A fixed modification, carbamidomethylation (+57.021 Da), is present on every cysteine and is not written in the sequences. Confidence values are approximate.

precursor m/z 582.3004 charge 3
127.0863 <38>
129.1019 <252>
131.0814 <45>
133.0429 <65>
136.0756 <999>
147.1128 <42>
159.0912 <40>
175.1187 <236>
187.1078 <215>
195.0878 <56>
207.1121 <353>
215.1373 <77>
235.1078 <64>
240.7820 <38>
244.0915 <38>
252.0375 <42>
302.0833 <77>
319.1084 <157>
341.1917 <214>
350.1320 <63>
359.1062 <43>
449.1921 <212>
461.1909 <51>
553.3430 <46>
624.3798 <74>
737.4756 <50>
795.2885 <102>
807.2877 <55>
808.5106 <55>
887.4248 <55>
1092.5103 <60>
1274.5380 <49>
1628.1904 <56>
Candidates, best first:
1. YADVSSANEAIAVLHGK (prob. 99%)
Share of listed intensity explained: 63%; Bond coverage: 8 of 16
Peak assignments:
m/z 129.10: y1-H2O
m/z 136.08: imm. Y
m/z 147.11: y1
m/z 187.11: y2-NH3
m/z 195.09: int(HG)
m/z 207.11: a2
m/z 235.11: b2
m/z 244.09: int(NE)
m/z 341.19: y3
m/z 350.13: b3
m/z 553.34: y5
m/z 624.38: y6
m/z 737.48: y7
m/z 808.51: y8

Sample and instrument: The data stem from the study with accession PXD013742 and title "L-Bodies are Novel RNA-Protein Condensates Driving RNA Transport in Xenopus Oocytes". Organism: Xenopus laevis. Formaldehyde cross-linked oocyte lysate, Sephacryl S400 size-exclusion, immunoprecipitation of void fractions, tryptic digestion, C18 Sep-Pak desalting; 90 min reversed-phase C18 gradient on Agilent 1200 HPLC with Q Exactive Plus. Sample details: material: oocyte lysate, cross-linked, size-exclusion void-volume fractions; time: stage II oocyte. The digest was prepared with trypsin.